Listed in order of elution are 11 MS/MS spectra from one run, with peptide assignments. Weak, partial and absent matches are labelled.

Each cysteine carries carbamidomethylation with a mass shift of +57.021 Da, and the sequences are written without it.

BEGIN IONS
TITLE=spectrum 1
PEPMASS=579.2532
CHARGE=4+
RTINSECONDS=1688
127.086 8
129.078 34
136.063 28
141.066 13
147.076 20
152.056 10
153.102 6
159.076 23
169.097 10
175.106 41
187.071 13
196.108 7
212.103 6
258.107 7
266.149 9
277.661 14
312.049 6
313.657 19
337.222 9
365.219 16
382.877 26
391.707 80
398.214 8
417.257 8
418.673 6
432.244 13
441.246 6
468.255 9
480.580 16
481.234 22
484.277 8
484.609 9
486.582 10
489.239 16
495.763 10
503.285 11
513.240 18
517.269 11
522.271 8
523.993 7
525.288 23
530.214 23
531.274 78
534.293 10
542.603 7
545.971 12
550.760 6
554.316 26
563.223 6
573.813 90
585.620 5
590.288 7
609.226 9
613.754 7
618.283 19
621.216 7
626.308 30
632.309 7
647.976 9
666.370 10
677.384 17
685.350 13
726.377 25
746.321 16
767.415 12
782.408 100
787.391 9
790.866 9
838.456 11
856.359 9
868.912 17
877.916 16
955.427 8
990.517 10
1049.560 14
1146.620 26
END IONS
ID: SSTGEES[+79.9663]GSEHPPAVPMHNKR
ID confidence: 35%
Could also be: SSTGEESGS[+79.9663]EHPPAVPMHNKR (25%); SS[+79.9663]TGEESGSEHPPAVPMHNKR (10%); S[+79.9663]STGEESGSEHPPAVPMHNKR (10%)
The peaks do not settle the modification site.
Organism: Homo sapiens
Annotated peaks, assuming the first:
- 147.08: a2
- 258.11: b3-H2O
- 266.15: PPA internal
- 277.66: y4^2
- 365.22: PPAV internal
- 382.88: y10^3
- 391.71: y6^2
- 417.26: y3
- 441.25: y7^2
- 525.29: y9^2
- 554.32: y4
- 573.81: y10^2
- 618.28: y16^3
- 685.35: y5
- 782.41: y6
- 877.92: y16-H3PO4^2
- 1049.56: y9
- 1146.62: y10

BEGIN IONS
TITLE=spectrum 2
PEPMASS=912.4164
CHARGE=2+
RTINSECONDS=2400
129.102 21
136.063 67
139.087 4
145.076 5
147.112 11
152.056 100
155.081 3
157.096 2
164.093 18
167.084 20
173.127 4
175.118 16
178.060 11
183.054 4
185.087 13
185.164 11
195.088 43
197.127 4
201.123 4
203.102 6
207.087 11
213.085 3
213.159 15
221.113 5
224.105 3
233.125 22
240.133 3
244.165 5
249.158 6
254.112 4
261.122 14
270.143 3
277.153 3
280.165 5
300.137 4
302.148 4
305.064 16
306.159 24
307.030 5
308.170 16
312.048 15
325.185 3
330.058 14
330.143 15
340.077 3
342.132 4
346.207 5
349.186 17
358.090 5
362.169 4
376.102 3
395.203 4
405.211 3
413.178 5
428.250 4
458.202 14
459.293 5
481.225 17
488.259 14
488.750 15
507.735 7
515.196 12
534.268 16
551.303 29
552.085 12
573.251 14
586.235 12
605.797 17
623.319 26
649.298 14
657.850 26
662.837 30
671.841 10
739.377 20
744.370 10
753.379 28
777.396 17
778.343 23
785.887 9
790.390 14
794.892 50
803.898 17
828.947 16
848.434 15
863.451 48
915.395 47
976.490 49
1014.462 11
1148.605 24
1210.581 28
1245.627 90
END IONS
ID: GHLSRPEAQSLS[+79.9663]PYTT
ID confidence: 95%
Could also be: GHLSRPEAQS[+79.9663]LSPYTT (5%)
The peaks do not settle the modification site.
Chemical formula: C75H119N22O29P
Precursor error: -3.8 ppm
Share of listed intensity explained: 27%
Organism: Homo sapiens
Annotated peaks, assuming the first:
- 195.09: b2
- 203.10: y2-H2O
- 221.11: y2
- 308.17: b3
- 362.17: PYT internal
- 395.20: b4
- 481.23: y4
- 488.75: b9^2
- 551.30: b5
- 623.32: b12-H3PO4^2
- 671.84: b13-H3PO4^2
- 753.38: b14-H3PO4^2
- 777.40: b7
- 803.90: b15-H3PO4^2
- 848.43: b8
- 976.49: b9
- 1245.63: b12-H3PO4

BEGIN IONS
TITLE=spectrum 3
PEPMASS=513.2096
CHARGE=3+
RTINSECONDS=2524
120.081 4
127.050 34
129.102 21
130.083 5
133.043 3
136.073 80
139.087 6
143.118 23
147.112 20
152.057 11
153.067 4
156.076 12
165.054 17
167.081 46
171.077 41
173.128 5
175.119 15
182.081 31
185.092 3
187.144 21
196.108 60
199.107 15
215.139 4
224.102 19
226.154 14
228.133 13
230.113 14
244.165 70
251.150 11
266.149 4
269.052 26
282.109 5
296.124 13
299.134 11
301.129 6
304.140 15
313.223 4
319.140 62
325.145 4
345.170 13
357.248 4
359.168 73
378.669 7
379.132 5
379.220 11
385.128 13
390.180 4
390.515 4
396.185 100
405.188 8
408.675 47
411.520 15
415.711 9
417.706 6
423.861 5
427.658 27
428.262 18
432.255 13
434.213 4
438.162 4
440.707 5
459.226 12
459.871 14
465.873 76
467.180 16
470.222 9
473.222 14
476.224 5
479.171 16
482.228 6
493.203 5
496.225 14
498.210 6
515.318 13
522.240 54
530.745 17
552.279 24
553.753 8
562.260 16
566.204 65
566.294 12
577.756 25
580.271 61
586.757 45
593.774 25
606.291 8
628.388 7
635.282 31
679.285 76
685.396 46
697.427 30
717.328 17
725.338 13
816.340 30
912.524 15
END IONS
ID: TS[+79.9663]PEGGIHLSCHY
ID confidence: 80%
Could also be: T[+79.9663]SPEGGIHLSCHY (15%)
The peaks do not settle the modification site.
Organism: Homo sapiens
Annotated peaks, assuming the first:
- 133.04: imm. C(cam)
- 171.08: b2-H3PO4
- 182.08: y1
- 228.13: GGI internal
- 269.05: b2
- 301.13: y2-H2O
- 319.14: y2
- 385.13: SCH internal
- 408.68: y6^2
- 423.86: y11^3
- 479.17: y3
- 498.21: HLSC internal
- 522.24: y9^2
- 566.20: y4
- 577.76: y10-H2O^2
- 586.76: y10^2
- 635.28: y11^2
- 679.29: y5
- 816.34: y6

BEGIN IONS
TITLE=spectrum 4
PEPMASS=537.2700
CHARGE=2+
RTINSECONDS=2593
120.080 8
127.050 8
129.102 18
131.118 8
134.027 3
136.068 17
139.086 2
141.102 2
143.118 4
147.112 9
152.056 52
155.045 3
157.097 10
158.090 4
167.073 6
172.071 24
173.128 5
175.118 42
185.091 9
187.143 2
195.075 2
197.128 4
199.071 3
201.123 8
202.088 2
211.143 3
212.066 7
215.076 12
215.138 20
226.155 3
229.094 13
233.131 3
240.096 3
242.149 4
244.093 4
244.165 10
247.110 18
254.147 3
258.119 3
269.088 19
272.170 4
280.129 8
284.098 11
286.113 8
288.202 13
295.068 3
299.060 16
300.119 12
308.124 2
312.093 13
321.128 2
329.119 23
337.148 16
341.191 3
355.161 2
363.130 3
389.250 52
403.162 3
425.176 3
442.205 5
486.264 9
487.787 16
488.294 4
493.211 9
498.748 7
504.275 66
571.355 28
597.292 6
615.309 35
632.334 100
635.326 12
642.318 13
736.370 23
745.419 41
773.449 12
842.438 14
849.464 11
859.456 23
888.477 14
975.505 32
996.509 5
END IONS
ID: [+43.0058]-GNNLQDTLR
ID confidence: 85%
Chemical formula: C42H72N16O17
Precursor error: -0.6 ppm
Share of listed intensity explained: 47%
Organism: Homo sapiens
Annotated peaks:
- 158.09: y1-NH3
- 175.12: y1
- 187.14: TL-CO internal
- 197.13: TL-H2O internal
- 215.08: b2
- 215.14: TL internal
- 229.09: NN internal
- 242.15: LQ internal
- 244.09: QD internal
- 288.20: y2
- 312.09: b3-NH3
- 329.12: b3
- 389.25: y3
- 425.18: b4-NH3
- 442.21: b4
- 486.26: y4-H2O
- 504.28: y4
- 615.31: y5-NH3
- 632.33: y5
- 745.42: y6
- 842.44: y7-NH3
- 859.46: y7

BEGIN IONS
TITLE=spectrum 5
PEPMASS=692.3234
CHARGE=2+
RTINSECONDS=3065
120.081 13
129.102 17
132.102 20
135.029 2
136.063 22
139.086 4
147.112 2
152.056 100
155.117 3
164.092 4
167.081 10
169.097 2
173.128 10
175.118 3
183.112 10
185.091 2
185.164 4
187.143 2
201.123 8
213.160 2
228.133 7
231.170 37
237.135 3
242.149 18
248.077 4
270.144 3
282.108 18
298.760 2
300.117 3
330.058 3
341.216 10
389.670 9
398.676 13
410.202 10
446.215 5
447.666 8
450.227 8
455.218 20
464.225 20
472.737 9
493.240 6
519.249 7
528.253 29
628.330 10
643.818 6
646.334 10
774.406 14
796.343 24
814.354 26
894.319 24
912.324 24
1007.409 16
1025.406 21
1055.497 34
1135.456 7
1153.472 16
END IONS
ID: S[+79.9663]PDKTESSLQVI
ID confidence: 80%
Could also be: SPDKT[+79.9663]ESSLQVI (10%)
The peaks do not settle the modification site.
Organism: Homo sapiens
Annotated peaks, assuming the first:
- 132.10: y1
- 167.08: b2-H3PO4
- 173.13: SL-CO internal
- 183.11: SL-H2O internal
- 201.12: SL internal
- 213.16: y2-H2O
- 228.13: QV internal
- 231.17: y2
- 242.15: LQ internal
- 282.11: b3-H3PO4
- 341.22: y3-H2O
- 410.20: b4-H3PO4
- 447.67: b8-H2O^2
- 464.23: b9-H3PO4^2
- 528.25: b10-H3PO4^2
- 814.35: b8-H3PO4
- 894.32: b8-H2O
- 912.32: b8
- 1007.41: b9-H2O
- 1025.41: b9
- 1055.50: b10-H3PO4
- 1135.46: b10-H2O
- 1153.47: b10

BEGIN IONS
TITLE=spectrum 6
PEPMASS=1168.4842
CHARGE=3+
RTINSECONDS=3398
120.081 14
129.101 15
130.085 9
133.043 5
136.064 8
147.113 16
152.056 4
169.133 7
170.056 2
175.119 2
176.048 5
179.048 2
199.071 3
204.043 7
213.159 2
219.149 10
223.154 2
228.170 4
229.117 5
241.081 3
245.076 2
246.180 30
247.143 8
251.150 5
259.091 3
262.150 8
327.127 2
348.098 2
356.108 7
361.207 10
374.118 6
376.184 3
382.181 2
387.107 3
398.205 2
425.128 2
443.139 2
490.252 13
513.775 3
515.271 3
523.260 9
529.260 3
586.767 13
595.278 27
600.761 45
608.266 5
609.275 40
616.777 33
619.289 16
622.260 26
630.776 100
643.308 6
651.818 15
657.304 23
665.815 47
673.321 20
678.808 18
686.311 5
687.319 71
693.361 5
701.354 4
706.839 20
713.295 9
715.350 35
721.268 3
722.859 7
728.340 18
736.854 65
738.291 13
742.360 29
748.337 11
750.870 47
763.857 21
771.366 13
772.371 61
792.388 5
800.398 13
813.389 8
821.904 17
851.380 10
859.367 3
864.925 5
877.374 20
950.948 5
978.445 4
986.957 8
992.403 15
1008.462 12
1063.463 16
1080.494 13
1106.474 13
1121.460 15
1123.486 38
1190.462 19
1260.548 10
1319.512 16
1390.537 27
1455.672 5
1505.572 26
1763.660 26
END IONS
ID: no reliable match

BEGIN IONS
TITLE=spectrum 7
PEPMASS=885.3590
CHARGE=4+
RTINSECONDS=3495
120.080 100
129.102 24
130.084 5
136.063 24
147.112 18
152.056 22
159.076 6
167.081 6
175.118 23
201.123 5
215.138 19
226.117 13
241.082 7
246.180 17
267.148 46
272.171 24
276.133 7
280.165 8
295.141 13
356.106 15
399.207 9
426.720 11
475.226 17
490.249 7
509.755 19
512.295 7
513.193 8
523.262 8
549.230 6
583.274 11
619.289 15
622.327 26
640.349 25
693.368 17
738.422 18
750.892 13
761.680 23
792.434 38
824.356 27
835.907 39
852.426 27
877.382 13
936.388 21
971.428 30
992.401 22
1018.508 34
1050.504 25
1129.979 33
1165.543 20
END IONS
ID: FFQGSQEFLAS[+79.9663]ASASAERSCT[+79.9663]PS[+79.9663]PDQISHR
ID confidence: 15%
Could also be: FFQGSQEFLASAS[+79.9663]ASAERSCT[+79.9663]PS[+79.9663]PDQISHR (15%); FFQGSQEFLASASAS[+79.9663]AERSCT[+79.9663]PS[+79.9663]PDQISHR (10%); FFQGSQEFLASASASAERS[+79.9663]CT[+79.9663]PS[+79.9663]PDQISHR (10%)
The peaks do not settle the modification site.
Annotated peaks, assuming the first:
- 120.08: imm. F
- 175.12: y1
- 267.15: a2
- 295.14: b2
- 399.21: y3
- 426.72: y7^2
- 509.76: y9-H3PO4^2
- 512.30: y4
- 640.35: y5
- 824.36: b7
- 852.43: y7
- 971.43: b8
- 1018.51: y9-H3PO4

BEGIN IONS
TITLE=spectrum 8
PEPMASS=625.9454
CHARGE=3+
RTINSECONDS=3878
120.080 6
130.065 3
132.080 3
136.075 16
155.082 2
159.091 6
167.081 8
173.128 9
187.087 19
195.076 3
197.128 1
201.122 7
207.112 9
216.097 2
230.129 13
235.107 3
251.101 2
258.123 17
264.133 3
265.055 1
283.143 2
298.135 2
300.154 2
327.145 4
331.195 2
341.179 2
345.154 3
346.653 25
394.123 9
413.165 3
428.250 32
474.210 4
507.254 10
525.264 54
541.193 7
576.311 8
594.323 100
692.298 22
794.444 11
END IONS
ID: AWSFYDDVTVPS[+79.9663]PPSK
ID confidence: 90%
Chemical formula: C84H119N18O29P
Precursor error: +0.8 ppm
Share of listed intensity explained: 71%
Organism: Homo sapiens
Annotated peaks:
- 120.08: imm. F
- 136.08: imm. Y
- 159.09: imm. W
- 173.13: VT-CO internal
- 197.13: VP internal
- 201.12: VT internal
- 207.11: SF-CO internal
- 230.13: a2
- 235.11: SF internal
- 258.12: b2
- 265.06: PS[+79.9663] internal
- 327.15: b3-H2O
- 331.20: y3
- 345.15: b3
- 346.65: y6^2
- 394.12: YDD internal
- 428.25: y4
- 474.21: b4-H2O
- 541.19: FYDD internal
- 594.32: y6-H3PO4
- 692.30: y6
- 794.44: y8-H3PO4

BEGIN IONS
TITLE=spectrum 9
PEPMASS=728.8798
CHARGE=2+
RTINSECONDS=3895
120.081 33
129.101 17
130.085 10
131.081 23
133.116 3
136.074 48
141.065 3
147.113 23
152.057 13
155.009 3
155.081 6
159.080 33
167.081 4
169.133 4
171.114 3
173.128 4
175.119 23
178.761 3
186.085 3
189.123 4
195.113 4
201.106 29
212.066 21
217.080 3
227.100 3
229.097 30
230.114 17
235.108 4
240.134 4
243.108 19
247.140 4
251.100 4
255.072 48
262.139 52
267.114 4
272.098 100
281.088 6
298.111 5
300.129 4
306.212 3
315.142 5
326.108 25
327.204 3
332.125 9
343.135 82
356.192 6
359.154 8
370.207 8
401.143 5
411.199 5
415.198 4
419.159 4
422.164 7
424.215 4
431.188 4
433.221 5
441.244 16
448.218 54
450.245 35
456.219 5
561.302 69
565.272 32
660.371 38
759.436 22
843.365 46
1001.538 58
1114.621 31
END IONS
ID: [+43.0058]-NNALNQVVLWDK
ID confidence: 85%
Chemical formula: C64H101N19O20
Precursor error: -1.4 ppm
Share of listed intensity explained: 57%
Organism: Homo sapiens
Annotated peaks:
- 129.10: y1-H2O
- 130.09: y1-NH3
- 147.11: y1
- 186.09: NA internal
- 243.11: NQ internal
- 255.07: b2-NH3
- 262.14: y2
- 272.10: b2
- 315.14: a3
- 326.11: b3-NH3
- 327.20: QVV internal
- 343.14: b3
- 356.19: LNQ internal
- 415.20: LWD internal
- 431.19: y3-NH3
- 441.24: NQVV internal
- 448.22: y3
- 456.22: b4
- 561.30: y4
- 660.37: y5
- 759.44: y6
- 1001.54: y8
- 1114.62: y9

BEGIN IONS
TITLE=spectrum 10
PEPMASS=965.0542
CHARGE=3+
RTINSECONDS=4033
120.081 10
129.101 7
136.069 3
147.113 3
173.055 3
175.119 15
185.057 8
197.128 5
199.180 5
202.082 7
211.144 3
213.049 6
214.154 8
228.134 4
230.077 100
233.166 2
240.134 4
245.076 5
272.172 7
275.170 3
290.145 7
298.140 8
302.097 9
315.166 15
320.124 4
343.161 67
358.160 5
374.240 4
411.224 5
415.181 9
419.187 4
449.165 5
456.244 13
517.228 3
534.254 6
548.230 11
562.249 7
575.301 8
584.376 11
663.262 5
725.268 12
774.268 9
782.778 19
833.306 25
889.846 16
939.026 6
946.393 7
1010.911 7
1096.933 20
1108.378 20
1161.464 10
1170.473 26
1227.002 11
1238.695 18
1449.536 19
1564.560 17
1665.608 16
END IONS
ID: DNLLFGDEIITN[+0.9840]GFHS[+79.9663]CESDEEDR
ID confidence: 90%
Chemical formula: C117H174N31O51PS
Precursor error: -0.9 ppm
Share of listed intensity explained: 77%
Organism: Homo sapiens
Annotated peaks:
- 120.08: imm. F
- 173.06: GD internal
- 175.12: y1
- 202.08: a2
- 213.05: b2-NH3
- 228.13: NL internal
- 230.08: b2
- 245.08: DE internal
- 290.15: y2
- 302.10: GDE internal
- 315.17: a3
- 320.12: FGD internal
- 343.16: b3
- 358.16: DEI internal
- 415.18: GDEI internal
- 419.19: y3
- 449.17: FGDE internal
- 456.24: b4
- 548.23: y4
- 663.26: y5
- 725.27: y12-H3PO4^2
- 782.78: y13-H3PO4^2
- 833.31: y14-H3PO4^2
- 889.85: y15-H3PO4^2
- 946.39: y16-H3PO4^2
- 1010.91: y17-H3PO4^2
- 1096.93: y19-H3PO4^2
- 1108.38: y9-H3PO4
- 1170.47: y20-H3PO4^2
- 1227.00: y21-H3PO4^2
- 1449.54: y12-H3PO4
- 1564.56: y13-H3PO4
- 1665.61: y14-H3PO4

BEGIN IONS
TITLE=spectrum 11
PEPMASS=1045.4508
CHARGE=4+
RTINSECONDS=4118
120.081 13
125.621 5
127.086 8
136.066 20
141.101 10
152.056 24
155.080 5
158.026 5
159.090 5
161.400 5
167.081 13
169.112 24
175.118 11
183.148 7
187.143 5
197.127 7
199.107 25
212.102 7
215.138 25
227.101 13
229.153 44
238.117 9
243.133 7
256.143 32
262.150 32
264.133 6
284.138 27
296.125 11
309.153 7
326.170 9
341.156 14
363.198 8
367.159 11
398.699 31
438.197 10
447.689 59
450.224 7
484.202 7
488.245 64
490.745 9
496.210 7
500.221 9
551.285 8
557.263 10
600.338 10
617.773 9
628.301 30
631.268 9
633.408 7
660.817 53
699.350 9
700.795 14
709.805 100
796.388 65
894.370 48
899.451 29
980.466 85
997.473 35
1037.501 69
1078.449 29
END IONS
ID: QSHFPETLGPPSASS[+79.9663]PESPVLAAS[+79.9663]PEPWGPSPAAS[+79.9663]PESR
ID confidence: 20%
Could also be: QSHFPETLGPPSASS[+79.9663]PES[+79.9663]PVLAASPEPWGPSPAAS[+79.9663]PESR (20%); QSHFPETLGPPSASSPES[+79.9663]PVLAAS[+79.9663]PEPWGPSPAAS[+79.9663]PESR (15%); QSHFPETLGPPSAS[+79.9663]S[+79.9663]PESPVLAASPEPWGPSPAAS[+79.9663]PESR (5%)
The peaks do not settle the modification site.
Annotated peaks, assuming the first:
- 120.08: imm. F
- 127.09: GP-CO internal
- 155.08: GP internal
- 159.09: imm. W
- 175.12: y1
- 187.14: TL-CO internal
- 197.13: PV internal
- 199.11: PE-CO internal
- 215.14: TL internal
- 227.10: PE internal
- 256.14: PW-CO internal
- 262.15: y2
- 284.14: PW internal
- 398.70: y8-H3PO4^2
- 447.69: y8^2
- 488.25: y4
- 490.75: y10-H3PO4^2
- 500.22: b4
- 557.26: y5-H3PO4
- 628.30: y6-H3PO4
- 660.82: y13-H3PO4^2
- 700.80: y13-H2O^2
- 709.81: y13^2
- 796.39: y8-H3PO4
- 894.37: y8
- 997.47: b9
- 1037.50: y11-H3PO4
- 1078.45: y10

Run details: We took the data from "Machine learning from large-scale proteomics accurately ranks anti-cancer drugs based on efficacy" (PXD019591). Species of origin: Homo sapiens. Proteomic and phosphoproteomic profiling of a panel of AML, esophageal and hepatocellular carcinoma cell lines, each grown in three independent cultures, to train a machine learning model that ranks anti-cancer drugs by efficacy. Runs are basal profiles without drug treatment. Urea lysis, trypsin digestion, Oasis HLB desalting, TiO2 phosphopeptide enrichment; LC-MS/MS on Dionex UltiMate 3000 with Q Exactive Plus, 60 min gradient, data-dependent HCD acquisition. Experimental condition: material: cancer cell line. The proteins underwent trypsin digestion. Recorded on Q Exactive Plus.